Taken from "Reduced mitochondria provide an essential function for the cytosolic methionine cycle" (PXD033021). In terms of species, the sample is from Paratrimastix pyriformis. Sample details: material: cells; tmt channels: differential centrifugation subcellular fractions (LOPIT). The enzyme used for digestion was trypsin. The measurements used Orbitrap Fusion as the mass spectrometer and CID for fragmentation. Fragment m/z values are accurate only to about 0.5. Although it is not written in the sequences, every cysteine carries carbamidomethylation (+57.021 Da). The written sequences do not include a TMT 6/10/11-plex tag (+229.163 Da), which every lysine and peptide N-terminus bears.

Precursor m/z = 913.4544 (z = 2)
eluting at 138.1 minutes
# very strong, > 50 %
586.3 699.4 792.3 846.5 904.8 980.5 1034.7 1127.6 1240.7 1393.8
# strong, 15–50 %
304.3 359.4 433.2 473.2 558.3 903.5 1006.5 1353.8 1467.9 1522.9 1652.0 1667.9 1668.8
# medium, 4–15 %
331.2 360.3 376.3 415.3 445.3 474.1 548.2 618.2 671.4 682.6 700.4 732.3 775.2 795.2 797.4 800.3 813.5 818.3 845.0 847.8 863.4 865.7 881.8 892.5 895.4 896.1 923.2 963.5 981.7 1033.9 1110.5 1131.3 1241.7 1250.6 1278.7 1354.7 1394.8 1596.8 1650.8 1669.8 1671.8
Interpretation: ENILFGMPFDEER (secure)
Chemical formula: C79[13C]4H125N18[15N]O25S; Calculated monoisotopic mass: 1824.8919 Da; Precursor error: +1.3 ppm; Explained intensity: 82%; Cleavages seen: 11 of 12; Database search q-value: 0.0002; Source protein: Multidrug resistance-associated protein 9 (PAPYR_10081, A0ABQ8U9G3); Residues: 518-530; Species: Paratrimastix pyriformis
Ion assignments: 304.3: y2; 331.2: a1; 359.4: b1; 360.3: b1 iso1; 415.3: y3-H2O; 433.2: y3; 445.3: a2; 473.2: b2; 474.1: b2 iso1; 548.2: y4; 558.3: a3; 586.3: b3; 671.4: a4; 682.6: b4-NH3; 699.4: b4; 700.4: b4 iso1; 792.3: y6; 846.5: b5; 903.5: b6; 904.8: p-H2O^2; 923.2: y7; 963.5: y8-NH3; 980.5: y8; 1034.7: b7; 1110.5: y9-NH3; 1127.6: y9; 1240.7: y10; 1241.7: y10 iso1; 1278.7: b9; 1353.8: y11; 1354.7: y11 iso1; 1393.8: b10; 1394.8: b10 iso1; 1467.9: y12; 1522.9: b11; 1652.0: b12